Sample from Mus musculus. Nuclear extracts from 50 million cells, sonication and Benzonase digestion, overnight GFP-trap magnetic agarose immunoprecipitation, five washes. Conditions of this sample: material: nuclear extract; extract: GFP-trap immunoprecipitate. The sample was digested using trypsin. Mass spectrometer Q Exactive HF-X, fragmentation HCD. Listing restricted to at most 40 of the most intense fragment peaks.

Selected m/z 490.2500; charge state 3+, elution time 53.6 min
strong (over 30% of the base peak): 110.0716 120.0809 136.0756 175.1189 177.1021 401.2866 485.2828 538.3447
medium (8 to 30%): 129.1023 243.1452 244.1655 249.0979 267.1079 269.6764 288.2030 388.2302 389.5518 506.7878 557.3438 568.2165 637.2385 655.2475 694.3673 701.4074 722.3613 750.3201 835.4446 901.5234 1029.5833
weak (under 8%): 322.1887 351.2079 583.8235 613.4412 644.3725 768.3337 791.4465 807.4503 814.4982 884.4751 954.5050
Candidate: [Acetyl]-MEHQSIYHLLR, probability 99%
Mods: acetylation on the N-terminus | Molecular formula: C65H101N19O18S | Precursor mass error: -0.7 ppm | Matched intensity: 55% | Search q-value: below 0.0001 | Source protein: Reproductive homeobox 1 (Rhox1, B1APN4) | Protein's organism: Mus musculus | Precursor neutral mass: 1467.728 Da | Order not shown by the fragments: M1-E2
Marked peaks: immonium H 110.0716; immonium Y 136.0756; y(1) 175.1189; internal EH-18 249.0979; internal EH 267.1079; y(4)(2+) 269.6764; y(2) 288.2030; y(5)(2+) 351.2079; y(9)(3+) 389.5518; y(3) 401.2866; y(4) 538.3447; b(4) 568.2165; y(9)(2+) 583.8235; b(5)-18 637.2385; b(5) 655.2475; y(5) 701.4074; b(6)-18 750.3201; b(6) 768.3337; y(6) 814.4982; y(7) 901.5234; y(8) 1029.5833